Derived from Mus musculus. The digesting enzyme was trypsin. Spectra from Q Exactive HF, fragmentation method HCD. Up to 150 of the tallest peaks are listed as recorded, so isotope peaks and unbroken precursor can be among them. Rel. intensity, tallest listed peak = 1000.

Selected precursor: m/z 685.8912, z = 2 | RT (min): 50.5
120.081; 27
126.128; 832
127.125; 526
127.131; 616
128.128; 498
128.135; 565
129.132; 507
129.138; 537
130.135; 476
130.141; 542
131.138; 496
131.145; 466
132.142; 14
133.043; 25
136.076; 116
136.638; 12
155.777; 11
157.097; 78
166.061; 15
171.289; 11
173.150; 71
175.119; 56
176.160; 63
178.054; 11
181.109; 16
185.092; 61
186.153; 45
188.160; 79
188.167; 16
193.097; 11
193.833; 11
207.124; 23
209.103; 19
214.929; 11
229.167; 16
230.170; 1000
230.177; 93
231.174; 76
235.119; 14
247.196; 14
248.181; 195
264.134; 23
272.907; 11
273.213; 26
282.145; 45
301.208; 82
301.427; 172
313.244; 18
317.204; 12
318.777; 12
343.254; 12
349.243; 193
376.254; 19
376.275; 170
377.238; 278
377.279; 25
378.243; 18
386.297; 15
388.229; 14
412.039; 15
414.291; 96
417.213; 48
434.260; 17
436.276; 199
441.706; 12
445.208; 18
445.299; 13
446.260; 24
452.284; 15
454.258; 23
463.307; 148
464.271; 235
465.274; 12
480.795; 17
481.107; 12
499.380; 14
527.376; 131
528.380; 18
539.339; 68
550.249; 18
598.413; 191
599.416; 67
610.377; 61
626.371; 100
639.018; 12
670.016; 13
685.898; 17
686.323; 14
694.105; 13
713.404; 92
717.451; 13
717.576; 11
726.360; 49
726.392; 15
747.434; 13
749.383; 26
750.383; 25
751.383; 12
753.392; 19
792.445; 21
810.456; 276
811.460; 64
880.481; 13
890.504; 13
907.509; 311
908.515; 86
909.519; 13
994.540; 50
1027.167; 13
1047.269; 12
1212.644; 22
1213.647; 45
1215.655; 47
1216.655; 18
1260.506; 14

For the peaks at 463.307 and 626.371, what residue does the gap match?
Observed 163.064, residue mass 163.063, matched to tyrosine (Y).

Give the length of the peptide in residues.
Length: 8 residues.

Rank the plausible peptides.
[TMT6plex]-FSPPSYSK[TMT6plex] (secure)

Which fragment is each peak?
- 376.275: y1 +K[TMT6plex]
- 463.307: y2 +S
- 626.371: y3 +Y
- 713.404: y4 +S
- 810.456: y5 +P
- 907.509: y6 +P
- 454.258: y6^2
- 994.540: y7 +S
- 377.238: b1 +[TMT6plex]-F
- 464.271: b2 +S
- 445.299: y2-18
- 792.445: y5-18
- 446.260: b2-18
- 349.243: a1
- 436.276: a2
- 264.134: internal-SPP-18
- 282.145: internal-SPP
- 445.208: internal-PPSY
- 120.081: immonium F
- 136.076: immonium Y
- 230.170: intact tag
- 126.128: reporter ion
- 127.125: reporter ion
- 127.131: reporter ion
- 128.128: reporter ion
- 128.135: reporter ion
- 129.132: reporter ion
- 129.138: reporter ion
- 130.135: reporter ion
- 130.141: reporter ion
- 131.138: reporter ion
- 131.145: reporter ion
- 132.142: reporter ion isotope
- 231.174: intact tag isotope
- 377.279: y1 isotope
- 378.243: b1 isotope
- 465.274: b2 isotope
- 811.460: y5 isotope
- 908.515: y6 isotope
- 909.519: y6 2nd isotope

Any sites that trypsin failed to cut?
Zero missed sites.

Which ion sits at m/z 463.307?
m/z 463.307 is y2: the last 2 residues (SK), charge 1+.